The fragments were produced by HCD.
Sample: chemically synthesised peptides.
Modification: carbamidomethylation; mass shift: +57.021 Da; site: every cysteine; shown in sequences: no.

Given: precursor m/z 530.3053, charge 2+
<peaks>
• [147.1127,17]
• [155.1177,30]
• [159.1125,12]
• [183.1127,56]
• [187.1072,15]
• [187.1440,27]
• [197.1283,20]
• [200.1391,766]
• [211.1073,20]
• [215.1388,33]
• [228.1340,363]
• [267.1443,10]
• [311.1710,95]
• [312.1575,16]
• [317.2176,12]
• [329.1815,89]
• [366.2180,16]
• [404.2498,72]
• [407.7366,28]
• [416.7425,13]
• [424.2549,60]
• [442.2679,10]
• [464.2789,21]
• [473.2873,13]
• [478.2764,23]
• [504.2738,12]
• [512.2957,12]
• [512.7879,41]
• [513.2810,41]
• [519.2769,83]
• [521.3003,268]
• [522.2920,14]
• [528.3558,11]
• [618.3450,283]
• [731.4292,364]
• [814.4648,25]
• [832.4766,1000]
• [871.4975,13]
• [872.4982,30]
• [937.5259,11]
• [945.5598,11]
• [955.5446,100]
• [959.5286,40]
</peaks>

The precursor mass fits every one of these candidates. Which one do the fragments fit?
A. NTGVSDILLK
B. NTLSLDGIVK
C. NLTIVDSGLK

C fits best.

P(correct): 0.99
Ions assigned:
832.48: y8+
200.14: a2+
731.43: y7+
228.13: b2+
618.35: y6+
521.30: precursor-H2O++
311.17: b3-H2O+
329.18: b3+
519.28: y5+
404.25: y4+
424.25: b4-H2O+
215.14: internal-LT
407.74: y8-H2O++
187.14: internal-LT-CO
814.46: y8-H2O+
464.28: y9-H2O++
211.11: b2-NH3+
197.13: internal-LT-H2O
147.11: y1+
366.22: y7++
312.16: b3-NH3+
416.74: y8++
473.29: y9++
317.22: y3+
945.56: y9+
442.27: b4+